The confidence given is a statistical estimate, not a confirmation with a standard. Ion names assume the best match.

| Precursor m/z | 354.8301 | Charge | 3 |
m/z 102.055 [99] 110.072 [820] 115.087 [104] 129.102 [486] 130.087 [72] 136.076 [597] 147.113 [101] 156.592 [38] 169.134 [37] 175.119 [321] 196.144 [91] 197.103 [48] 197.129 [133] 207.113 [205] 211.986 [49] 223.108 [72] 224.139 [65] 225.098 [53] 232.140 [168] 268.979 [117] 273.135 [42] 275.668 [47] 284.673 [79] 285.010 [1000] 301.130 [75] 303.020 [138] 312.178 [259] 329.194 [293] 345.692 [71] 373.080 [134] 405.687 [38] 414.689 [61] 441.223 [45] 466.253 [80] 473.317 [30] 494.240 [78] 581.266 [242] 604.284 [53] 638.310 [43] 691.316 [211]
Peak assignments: 175.119 = y1 +R; 312.178 = y2 +H; 156.592 = y2 2+; 441.223 = y3 +E; 604.284 = y4 +Y; 691.316 = y5 +S; 414.689 = y6 2+ +H; 405.687 = y6-H2O 2+; 207.113 = a2; 102.055 = imm. E; 110.072 = imm. H; 136.076 = imm. Y
Candidate peptides:
  AYHSYEHR (99%)
Precursor mass error: +0.5 ppm
Bonds covered: 6 of 7
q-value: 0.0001
From protein: Glycerol-3-phosphate cytidylyltransferase (tagD, P27623)
Species: Bacillus subtilis

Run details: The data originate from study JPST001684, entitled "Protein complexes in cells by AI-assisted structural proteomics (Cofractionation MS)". This one is from Bacillus subtilis subsp. subtilis str. 168. Sample conditions: strain: 168. Digest: trypsin. The data come from Q Exactive.